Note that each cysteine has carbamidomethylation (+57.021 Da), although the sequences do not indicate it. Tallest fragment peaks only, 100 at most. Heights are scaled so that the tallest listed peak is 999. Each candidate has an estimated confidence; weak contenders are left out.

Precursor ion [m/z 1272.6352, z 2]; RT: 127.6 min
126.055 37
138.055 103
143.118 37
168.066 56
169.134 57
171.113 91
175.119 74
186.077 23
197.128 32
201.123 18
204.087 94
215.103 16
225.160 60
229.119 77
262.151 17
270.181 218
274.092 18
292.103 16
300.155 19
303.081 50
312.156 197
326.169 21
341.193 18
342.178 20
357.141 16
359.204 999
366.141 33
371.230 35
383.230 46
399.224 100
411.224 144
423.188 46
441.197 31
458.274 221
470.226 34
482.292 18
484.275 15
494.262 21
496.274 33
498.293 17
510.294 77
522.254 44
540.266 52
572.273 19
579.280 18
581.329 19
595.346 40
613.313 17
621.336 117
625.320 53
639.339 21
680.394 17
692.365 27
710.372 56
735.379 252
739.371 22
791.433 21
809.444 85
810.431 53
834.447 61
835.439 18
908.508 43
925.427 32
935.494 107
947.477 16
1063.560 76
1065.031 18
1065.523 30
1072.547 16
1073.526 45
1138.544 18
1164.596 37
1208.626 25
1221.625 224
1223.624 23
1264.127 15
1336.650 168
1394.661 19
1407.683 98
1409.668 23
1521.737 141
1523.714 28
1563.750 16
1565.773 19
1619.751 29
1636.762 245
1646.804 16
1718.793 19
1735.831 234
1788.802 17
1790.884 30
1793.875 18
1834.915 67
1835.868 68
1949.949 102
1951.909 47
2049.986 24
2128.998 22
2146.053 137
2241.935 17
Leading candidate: GLVEPVDVVDNADGTQTVNYVPSR
Probability correct: 0.99
Chemical formula: C109H174N30O40
Precursor mass error: +2.2 ppm
Intensity explained: 74%
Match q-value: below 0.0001
Source protein: Filamin-A (FLNA, P21333)
Protein positions: 1492-1515
Protein's organism: Homo sapiens
Observed mass: 2543.256 Da
Peak assignments: {"y1": 175.12, "y2": 262.15, "y3": 359.20, "y4": 458.27, "y5": 621.34, "y6": 735.38, "y7": 834.45, "y8": 935.49, "y9": 1063.56, "y10": 1164.60, "y11": 1221.63, "y12": 1336.65, "y13": 1407.68, "y14": 1521.74, "y15": 1636.76, "y16": 1735.83, "y20": 2146.05, "y20^2+": 1073.53, "b2": 171.11, "b3": 270.18, "b4": 399.22, "b5": 496.27, "b6": 595.35, "b7": 710.37, "b8": 809.44, "b9": 908.51, "b12": 1208.63, "y3-H2O": 341.19, "y3-NH3": 342.18, "y16-NH3": 1718.79, "y20-NH3": 2129.00, "b7-H2O": 692.37, "b8-H2O": 791.43, "a2": 143.12, "a4": 371.23, "precursor-NH3^2+": 1264.13, "internal PV-CO": 169.13, "internal PV": 197.13, "internal TV": 201.12, "internal VD": 215.10, "internal VE": 229.12, "internal PVD": 312.16, "internal VEP": 326.17, "internal PVDV": 411.22, "internal EPVD": 441.20, "internal PVDVV": 510.29, "internal PVDVVD": 625.32}

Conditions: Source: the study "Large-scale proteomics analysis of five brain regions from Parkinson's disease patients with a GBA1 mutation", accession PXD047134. Source species: Homo sapiens. Experimental condition: material: brain tissue; clinical group: idiopathic Parkinson's disease. Peptides were produced with trypsin as the protease. Note that the data were acquired on Q Exactive HF with HCD fragmentation.